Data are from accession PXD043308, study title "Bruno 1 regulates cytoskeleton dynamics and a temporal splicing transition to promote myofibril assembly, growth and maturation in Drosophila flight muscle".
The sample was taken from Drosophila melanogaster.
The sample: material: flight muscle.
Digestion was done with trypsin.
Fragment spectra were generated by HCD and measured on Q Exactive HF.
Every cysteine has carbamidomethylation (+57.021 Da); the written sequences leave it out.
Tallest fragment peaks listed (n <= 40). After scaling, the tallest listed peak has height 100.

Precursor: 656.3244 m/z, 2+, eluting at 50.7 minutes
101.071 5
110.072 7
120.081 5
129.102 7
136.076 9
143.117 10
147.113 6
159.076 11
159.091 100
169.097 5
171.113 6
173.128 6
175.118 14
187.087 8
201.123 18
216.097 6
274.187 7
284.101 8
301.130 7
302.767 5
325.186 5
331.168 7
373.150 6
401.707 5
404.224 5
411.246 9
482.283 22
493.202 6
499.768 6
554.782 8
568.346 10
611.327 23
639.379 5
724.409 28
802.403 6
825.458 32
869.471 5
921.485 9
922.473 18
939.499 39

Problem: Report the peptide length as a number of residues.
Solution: A total of 11 residues.

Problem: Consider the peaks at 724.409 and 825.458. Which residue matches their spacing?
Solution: Delta = 101.049; match: threonine (T) (residue mass 101.048).

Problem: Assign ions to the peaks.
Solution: H immonium (110.072); a(2) (159.076); W immonium (159.091); y(1) (175.118); internal NT (216.097); y(2) (274.187); internal WN (301.130); b(3) (373.150); y(7)-H2O^2+ (404.224); y(3) (411.246); y(4) (482.283); y(9)-NH3^2+ (554.782); y(5) (611.327); y(6) (724.409); y(7) (825.458); y(8)-H2O (921.485); y(8)-NH3 (922.473); y(8) (939.499)

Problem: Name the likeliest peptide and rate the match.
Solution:
  DAWNTLEAHVR (confidence 99%)

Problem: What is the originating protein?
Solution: Endonuclease (EndoG, Q7JXB9), residues 189 to 199.